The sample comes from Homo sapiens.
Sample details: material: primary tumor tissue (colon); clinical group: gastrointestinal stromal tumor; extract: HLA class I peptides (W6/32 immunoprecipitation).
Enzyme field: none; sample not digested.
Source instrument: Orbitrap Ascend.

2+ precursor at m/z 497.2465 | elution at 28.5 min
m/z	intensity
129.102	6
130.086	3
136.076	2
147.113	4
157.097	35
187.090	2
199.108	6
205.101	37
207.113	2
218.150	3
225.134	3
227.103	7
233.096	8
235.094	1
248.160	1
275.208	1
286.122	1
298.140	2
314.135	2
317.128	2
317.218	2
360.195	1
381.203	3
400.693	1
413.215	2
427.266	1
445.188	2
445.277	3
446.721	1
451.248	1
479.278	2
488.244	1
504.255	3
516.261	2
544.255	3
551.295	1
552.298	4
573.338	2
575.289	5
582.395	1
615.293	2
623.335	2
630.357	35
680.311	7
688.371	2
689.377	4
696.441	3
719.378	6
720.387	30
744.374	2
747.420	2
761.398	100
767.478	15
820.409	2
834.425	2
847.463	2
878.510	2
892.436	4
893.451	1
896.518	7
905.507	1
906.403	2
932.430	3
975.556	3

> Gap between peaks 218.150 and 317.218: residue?
The separation is 99.068, consistent with valine (V) at residue mass 99.068.

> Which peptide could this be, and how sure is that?
TMMGQQVAK
Confidence: 99%

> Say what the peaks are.
y1 = 147.113, y2 = 218.150, y3 = 317.218, y4 = 445.277, y5 = 573.338, y6 = 630.357, y7 = 761.398, y7 2+ = 381.203, y8 = 892.436, y8 2+ = 446.721, b2 = 233.096, y1-H2O = 129.102, y1-NH3 = 130.086, y4-H2O = 427.266, y7-NH3 = 744.374, a2 = 205.101, precursor-H2O 2+ = 488.244, internal MGQ = 317.128, internal GQQV = 413.215, internal MGQQ = 445.188
Likely also present: PEAGGPPIKK [z=2] - b2 = 227.103, y2 = 275.208, b3 = 298.140, y5 = 582.395, y7 = 696.441, y8 = 767.478, b9 = 847.463, y9 = 896.518